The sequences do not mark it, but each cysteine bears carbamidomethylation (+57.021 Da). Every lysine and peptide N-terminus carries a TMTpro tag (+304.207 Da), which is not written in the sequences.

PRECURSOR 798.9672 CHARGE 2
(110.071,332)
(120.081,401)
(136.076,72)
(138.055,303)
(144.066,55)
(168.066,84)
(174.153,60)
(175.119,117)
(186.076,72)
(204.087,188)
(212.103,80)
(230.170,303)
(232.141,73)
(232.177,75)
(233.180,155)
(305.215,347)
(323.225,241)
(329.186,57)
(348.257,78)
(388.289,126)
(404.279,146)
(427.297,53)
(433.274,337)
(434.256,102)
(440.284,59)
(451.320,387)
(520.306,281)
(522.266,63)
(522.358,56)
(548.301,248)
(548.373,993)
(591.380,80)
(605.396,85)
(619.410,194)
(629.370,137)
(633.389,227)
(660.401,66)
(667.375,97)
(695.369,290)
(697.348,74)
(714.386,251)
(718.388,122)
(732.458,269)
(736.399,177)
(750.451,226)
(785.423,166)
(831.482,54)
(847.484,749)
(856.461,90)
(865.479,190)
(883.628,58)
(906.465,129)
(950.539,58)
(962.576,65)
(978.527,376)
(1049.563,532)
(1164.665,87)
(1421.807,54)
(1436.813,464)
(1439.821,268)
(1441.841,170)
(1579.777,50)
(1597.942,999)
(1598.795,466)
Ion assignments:
- 305.22: tag ion
- 433.27: b1
- 451.32: y1
- 520.31: b2
- 548.37: y2
- 605.40: a3
- 619.41: y3
- 633.39: b3
- 732.46: b4
- 750.45: y4
- 847.48: b5
- 865.48: y5
- 978.53: b6
- 1049.56: b7
- 1164.67: y8
Interpretation: QSLVDMAPK, 0.99
Mods: only the fixed ones; Elemental formula: C58[13C]14H123N13[15N]4O20S; Error: -0.2 ppm; Cleavages seen: 8 of 8; Observed mass: 1595.920 Da; Order not fixed by the main ion series: none

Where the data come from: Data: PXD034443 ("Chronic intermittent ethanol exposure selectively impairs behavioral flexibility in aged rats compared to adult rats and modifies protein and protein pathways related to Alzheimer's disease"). Sample: Rattus norvegicus. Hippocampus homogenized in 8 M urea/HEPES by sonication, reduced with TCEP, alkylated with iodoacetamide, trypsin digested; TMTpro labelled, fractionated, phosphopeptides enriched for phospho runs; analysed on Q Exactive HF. Experimental condition: material: hippocampus; time: aged (70 weeks old at start); tmt mix: ethanol gavage and water gavage rats; fraction: 7. Peptides were produced with trypsin as the protease. The peptides were measured on Q Exactive HF.